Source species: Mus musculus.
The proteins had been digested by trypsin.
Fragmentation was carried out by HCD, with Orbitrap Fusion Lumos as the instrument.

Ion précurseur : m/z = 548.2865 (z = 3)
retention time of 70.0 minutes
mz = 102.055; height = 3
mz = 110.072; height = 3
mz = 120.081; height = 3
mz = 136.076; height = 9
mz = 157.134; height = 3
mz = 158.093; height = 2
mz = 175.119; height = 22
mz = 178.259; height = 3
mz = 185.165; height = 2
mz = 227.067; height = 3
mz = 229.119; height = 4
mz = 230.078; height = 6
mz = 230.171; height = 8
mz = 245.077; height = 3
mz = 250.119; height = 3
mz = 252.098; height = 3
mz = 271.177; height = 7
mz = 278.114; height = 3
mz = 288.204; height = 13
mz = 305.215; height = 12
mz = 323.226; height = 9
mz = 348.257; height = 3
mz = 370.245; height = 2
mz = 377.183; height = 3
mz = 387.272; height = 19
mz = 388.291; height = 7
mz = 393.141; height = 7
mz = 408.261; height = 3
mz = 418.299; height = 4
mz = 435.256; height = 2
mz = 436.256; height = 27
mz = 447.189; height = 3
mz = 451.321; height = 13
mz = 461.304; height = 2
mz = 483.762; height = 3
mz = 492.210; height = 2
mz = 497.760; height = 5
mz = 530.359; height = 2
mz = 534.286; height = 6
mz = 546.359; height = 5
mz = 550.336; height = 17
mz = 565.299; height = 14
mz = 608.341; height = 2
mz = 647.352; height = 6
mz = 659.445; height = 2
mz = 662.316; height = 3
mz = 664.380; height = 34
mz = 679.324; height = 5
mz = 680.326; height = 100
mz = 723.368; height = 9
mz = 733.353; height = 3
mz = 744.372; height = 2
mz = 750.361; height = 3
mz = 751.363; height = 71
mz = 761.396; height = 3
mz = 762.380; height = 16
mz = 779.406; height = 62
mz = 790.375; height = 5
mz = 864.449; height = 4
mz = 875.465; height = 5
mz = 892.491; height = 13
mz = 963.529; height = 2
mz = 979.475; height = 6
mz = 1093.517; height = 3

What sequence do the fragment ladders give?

With m/z 548.2865 and charge 3+, the precursor has a neutral mass of 1641.838 Da.

With water plus a proton (19.018) as the starting point, the y ladder from the C-terminus reads:
y1 175.119: +156.101 = R
y2 288.204: +113.085 = L/I
y3 387.272: +99.068 = V
y4 550.336: +163.064 = Y
y5 664.380: +114.044 = N
y6 779.406: +115.026 = D
y7 892.491: +113.085 = L/I
y8 963.529: +71.038 = A
Subtract the last y ion from the whole peptide (MH+): 679.32 = residues not identified by this step

b ladder as read from the N-terminus, with a proton (1.007) as the base:
b1 436.256: +435.249 = M with the terminal +304.21
b2 565.299: +129.043 = E
b3 680.326: +115.027 = D
b4 751.363: +71.037 = A
b5 864.449: +113.086 = L/I
b6 979.475: +115.026 = D
b7 1093.517: +114.042 = N

Matched to [TMTpro]-MEDALDNYVIR, 1641.836 Da calc. The masses do not tell L from I, so that choice is not read from the ladders.

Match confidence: very strong
Peak assignments: 102.055 (imm. E), 136.076 (imm. Y), 158.093 (y1-17), 175.119 (y1), 227.067 (ED-18 internal), 229.119 (LD internal), 230.078 (DN internal), 245.077 (ED internal), 250.119 (NY-28 internal), 271.177 (y2-17), 278.114 (NY internal), 288.204 (y2), 305.215 (cleaved tag), 370.245 (y3-17), 377.183 (NYV internal), 387.272 (y3), 393.141 (DNY internal), 408.261 (a1), 436.256 (b1), 492.210 (DNYV internal), 550.336 (y4), 565.299 (b2), 647.352 (y5-17), 662.316 (b3-18), 664.380 (y5), 680.326 (b3), 723.368 (a4), 733.353 (b4-18), 751.363 (b4), 761.396 (y6-18), 762.380 (y6-17), 779.406 (y6), 864.449 (b5), 875.465 (y7-17), 892.491 (y7), 963.529 (y8), 979.475 (b6), 1093.517 (b7)